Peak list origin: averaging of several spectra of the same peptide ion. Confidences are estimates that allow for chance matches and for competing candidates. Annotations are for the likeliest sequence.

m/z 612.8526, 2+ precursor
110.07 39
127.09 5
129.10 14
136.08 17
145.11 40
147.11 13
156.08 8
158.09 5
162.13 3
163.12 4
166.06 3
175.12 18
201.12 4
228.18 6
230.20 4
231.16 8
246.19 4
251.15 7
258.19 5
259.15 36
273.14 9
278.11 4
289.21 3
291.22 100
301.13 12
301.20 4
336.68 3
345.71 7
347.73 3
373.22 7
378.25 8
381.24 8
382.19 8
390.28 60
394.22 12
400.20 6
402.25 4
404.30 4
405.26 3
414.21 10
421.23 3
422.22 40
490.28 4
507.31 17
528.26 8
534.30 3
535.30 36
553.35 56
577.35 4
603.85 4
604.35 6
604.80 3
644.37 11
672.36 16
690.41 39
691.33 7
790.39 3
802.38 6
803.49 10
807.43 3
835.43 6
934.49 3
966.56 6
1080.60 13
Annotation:
* 291.22 = y1 +K[iTRAQ4plex]
* 390.28 = y2 +V
* 553.35 = y3 +Y
* 690.41 = y4 +H
* 345.71 = y4(2+)
* 803.49 = y5 +L
* 402.25 = y5(2+)
* 966.56 = y6 +Y
* 259.15 = b1 +[iTRAQ4plex]-N
* 422.22 = b2 +Y
* 535.30 = b3 +L
* 672.36 = b4 +H
* 336.68 = b4(2+)
* 835.43 = b5 +Y
* 934.49 = b6 +V
* 231.16 = a1
* 394.22 = a2
* 507.31 = a3
* 644.37 = a4
* 807.43 = a5
* 603.85 = precursor-18(2+)
* 251.15 = LH internal
* 273.14 = HY-28 internal
* 301.13 = HY internal
* 400.20 = HYV internal
* 414.21 = YLH internal
* 110.07 = immonium H
* 136.08 = immonium Y
* 145.11 = tag ion
Best hit: [iTRAQ4plex]-NYLHYVK[iTRAQ4plex]
Chance of being right: 0.99
Alternative assignments: none
PTMs: an iTRAQ 4-plex tag on the N-terminus and an iTRAQ 4-plex tag on K7 | Elemental formula: C53[13C]6H89N13[15N]2O13 | Order not fixed by the main ion series: none

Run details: Species sampled: Plasmodium falciparum. Fragmented by HCD.